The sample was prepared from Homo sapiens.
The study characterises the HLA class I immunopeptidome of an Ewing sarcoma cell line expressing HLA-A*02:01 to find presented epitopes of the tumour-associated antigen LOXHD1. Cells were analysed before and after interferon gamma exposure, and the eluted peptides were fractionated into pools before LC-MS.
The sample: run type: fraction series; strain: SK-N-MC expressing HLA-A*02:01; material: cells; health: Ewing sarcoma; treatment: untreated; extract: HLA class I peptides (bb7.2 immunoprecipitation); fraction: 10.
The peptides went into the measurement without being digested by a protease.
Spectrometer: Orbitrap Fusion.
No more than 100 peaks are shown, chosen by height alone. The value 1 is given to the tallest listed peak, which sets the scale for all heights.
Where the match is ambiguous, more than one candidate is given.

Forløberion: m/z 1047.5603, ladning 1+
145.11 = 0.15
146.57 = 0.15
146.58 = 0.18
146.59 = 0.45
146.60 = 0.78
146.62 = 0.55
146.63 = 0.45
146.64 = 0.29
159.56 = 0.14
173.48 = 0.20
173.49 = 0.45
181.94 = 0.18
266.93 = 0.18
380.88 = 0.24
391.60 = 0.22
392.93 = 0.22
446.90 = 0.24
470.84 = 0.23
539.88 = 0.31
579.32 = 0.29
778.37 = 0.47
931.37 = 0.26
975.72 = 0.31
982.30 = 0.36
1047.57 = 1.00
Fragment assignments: 778.37 is y7, 579.32 is b5
Sequence: RLPPDFFGV - very likely
Modifications: none; Molecular formula: C51H74N12O12; Calculated monoisotopic mass: 1046.5549 Da; Error: -1.8 ppm; Backbone bonds with an ion: 2 of 8; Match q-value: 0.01; From protein: GATOR2 complex protein WDR24 (WDR24, Q96S15); Species: Homo sapiens; Precursor neutral mass: 1046.553 Da; Stretches of unproven order: R1-L2, P3-D5, F6-V9